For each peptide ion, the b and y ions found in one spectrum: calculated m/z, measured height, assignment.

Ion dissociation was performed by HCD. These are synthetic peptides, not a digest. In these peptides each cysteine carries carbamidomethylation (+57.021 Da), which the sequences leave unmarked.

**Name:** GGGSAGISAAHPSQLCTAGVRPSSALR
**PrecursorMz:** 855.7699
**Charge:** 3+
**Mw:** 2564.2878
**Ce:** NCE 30
m/e | rel. int. | label
:--- | :--- | :---
175.1190 | 60 | y1
259.1037 | 20 | b4
330.1408 | 20 | b5
387.1623 | 40 | b6
482.2358 | 70 | b12++
500.2463 | 40 | b7
587.2784 | 10 | b8
630.3569 | 30 | y6
637.8353 | 20 | y12++
694.3774 | 20 | y13++
729.3526 | 30 | b10
801.9227 | 30 | y15++
850.4490 | 1000 | y16++
866.4115 | 200 | b11
918.9785 | 350 | y17++
954.4971 | 210 | y18++
990.0156 | 160 | y19++
1033.5316 | 480 | y20++
1090.0736 | 50 | y21++
1118.5844 | 110 | y22++
1154.1029 | 30 | y23++
1196.0953 | 20 | b26++

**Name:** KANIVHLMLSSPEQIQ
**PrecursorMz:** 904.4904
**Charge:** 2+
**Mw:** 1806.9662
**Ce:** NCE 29
m/e | rel. int. | label
:--- | :--- | :---
147.0764 | 850 | y1
200.1394 | 40 | b2
260.1605 | 480 | y2
388.2191 | 90 | y3
427.2664 | 80 | b4
454.2628 | 30 | b8++
510.8048 | 50 | b9++
526.3348 | 220 | b5
597.8368 | 70 | b11++
614.3144 | 490 | y5
646.3632 | 70 | b12++
663.3937 | 220 | b6
701.3464 | 110 | y6
710.8845 | 300 | b13++
774.9138 | 1000 | b14++
776.4777 | 360 | b7
788.3785 | 50 | y7
831.4558 | 520 | b15++
840.4429 | 30 | y15++
901.4625 | 50 | y8
907.5182 | 300 | b8
1020.6023 | 390 | b9
1107.6343 | 210 | b10
1194.6664 | 450 | b11
1282.6460 | 60 | y11
1420.7617 | 120 | b13
1548.8203 | 90 | b14

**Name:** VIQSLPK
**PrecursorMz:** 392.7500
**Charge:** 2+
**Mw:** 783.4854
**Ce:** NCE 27
m/e | rel. int. | label
:--- | :--- | :---
147.1128 | 40 | y1
213.1598 | 280 | b2
244.1656 | 840 | y2
286.6738 | 20 | y5++
341.2183 | 30 | b3
343.2158 | 90 | y6++
357.2496 | 90 | y3
428.2504 | 10 | b4
444.2816 | 230 | y4
572.3402 | 1000 | y5
685.4243 | 320 | y6

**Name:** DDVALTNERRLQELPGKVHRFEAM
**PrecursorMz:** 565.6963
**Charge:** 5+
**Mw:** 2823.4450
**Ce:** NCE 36
m/e | rel. int. | label
:--- | :--- | :---
150.0583 | 950 | y1
221.0954 | 200 | y2
231.0612 | 1000 | b2
330.1296 | 190 | b3
395.6869 | 550 | y6++
401.1667 | 50 | b4
445.2211 | 300 | y7++
509.2686 | 60 | y8++
514.2620 | 50 | b13+++
537.7793 | 30 | y9++
586.3057 | 270 | y10++
604.3297 | 10 | y15+++
642.8477 | 50 | y11++
653.3076 | 230 | y5
656.3634 | 260 | y16+++
706.3680 | 20 | b12++
770.8893 | 70 | b13++
771.0745 | 30 | y19+++
771.3983 | 90 | y13++
790.3665 | 600 | y6
827.4314 | 30 | b14++
832.4482 | 40 | y21+++
889.4349 | 210 | y7
1074.5513 | 20 | y9
1171.6041 | 30 | y10

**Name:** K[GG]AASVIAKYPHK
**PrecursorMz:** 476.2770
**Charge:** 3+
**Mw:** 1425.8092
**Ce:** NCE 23
m/e | rel. int. | label
:--- | :--- | :---
147.1128 | 290 | y1
314.1823 | 120 | b2
336.6950 | 80 | y5++
372.2136 | 240 | y6++
381.2245 | 130 | y3
428.7556 | 110 | y7++
521.8058 | 120 | y9++
523.8033 | 120 | b9++
544.2878 | 320 | y4
557.3244 | 680 | y10++
571.3198 | 600 | b5
572.3297 | 180 | b10++
592.8430 | 360 | y11++
640.8591 | 1000 | b11++
672.3828 | 260 | y5
684.4039 | 290 | b6
743.4199 | 590 | y6
755.4410 | 280 | b7

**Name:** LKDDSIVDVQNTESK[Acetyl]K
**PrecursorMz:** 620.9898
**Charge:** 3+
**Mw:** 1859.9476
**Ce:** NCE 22
m/e | rel. int. | label
:--- | :--- | :---
147.1128 | 90 | y1
242.1863 | 60 | b2
317.2183 | 40 | y2
317.6740 | 30 | y5++
336.6818 | 20 | b6++
374.6954 | 140 | y6++
386.2160 | 50 | b7++
404.2504 | 210 | y3
438.7247 | 290 | y7++
443.7295 | 390 | b8++
472.2402 | 30 | b4
488.2589 | 220 | y8++
493.2637 | 220 | b9++
533.2930 | 280 | y4
545.7724 | 130 | y9++
557.2930 | 350 | b10++
559.2722 | 50 | b5
595.3066 | 190 | y10++
614.3144 | 170 | b11++
634.3406 | 450 | y5
664.8383 | 140 | b12++
672.3563 | 360 | b6
729.3596 | 90 | b13++
748.3835 | 1000 | y6
771.4247 | 320 | b7
772.8755 | 10 | b14++
857.9283 | 60 | b15++
876.4421 | 510 | y7
886.4517 | 770 | b8
975.5106 | 70 | y8
985.5201 | 350 | b9
1090.5375 | 160 | y9
1113.5786 | 90 | b10
1227.6216 | 30 | b11

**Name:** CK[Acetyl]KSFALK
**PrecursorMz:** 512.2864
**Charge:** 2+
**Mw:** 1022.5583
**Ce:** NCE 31
m/e | rel. int. | label
:--- | :--- | :---
147.1128 | 1000 | y1
260.1969 | 210 | y2
331.1435 | 190 | b2
432.2711 | 70 | y7++
565.3344 | 170 | y5
693.4294 | 400 | y6
764.3760 | 260 | b6
877.4600 | 200 | b7